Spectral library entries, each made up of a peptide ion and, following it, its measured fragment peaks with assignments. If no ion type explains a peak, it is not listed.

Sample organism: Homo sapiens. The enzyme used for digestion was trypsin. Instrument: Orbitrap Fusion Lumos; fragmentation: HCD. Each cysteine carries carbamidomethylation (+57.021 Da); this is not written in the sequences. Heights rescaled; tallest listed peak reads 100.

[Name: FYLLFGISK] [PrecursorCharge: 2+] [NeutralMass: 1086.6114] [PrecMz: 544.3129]
# m/z;Intensität (%);Zuordnung
120.080;65;immonium F
136.075;52;immonium Y
234.143;21;y2
283.144;100;a2
311.138;42;b2
424.224;15;b3
551.321;41;y5
664.402;45;y6
777.486;85;y7
940.551;22;y8
Estimated probability: 0.99

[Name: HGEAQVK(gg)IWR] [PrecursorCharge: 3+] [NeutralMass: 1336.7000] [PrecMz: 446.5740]
# m/z;Intensität (%);Zuordnung
158.092;3;y1-NH3
159.092;5;immonium W
175.119;36;y1
187.071;4;int GE
195.087;17;b2
200.103;3;int AQ
258.108;3;int GEA
262.115;3;b5^2
306.120;12;b3-H2O
324.130;19;b3
344.172;10;y2-NH3
361.198;62;y2
377.157;5;b4-H2O
395.167;38;b4
474.282;100;y3
495.227;6;a5
505.219;4;b5-H2O
523.225;63;b5
594.297;11;a6
622.294;34;b6
716.419;51;y4
815.487;15;y5
Estimated probability: 0.99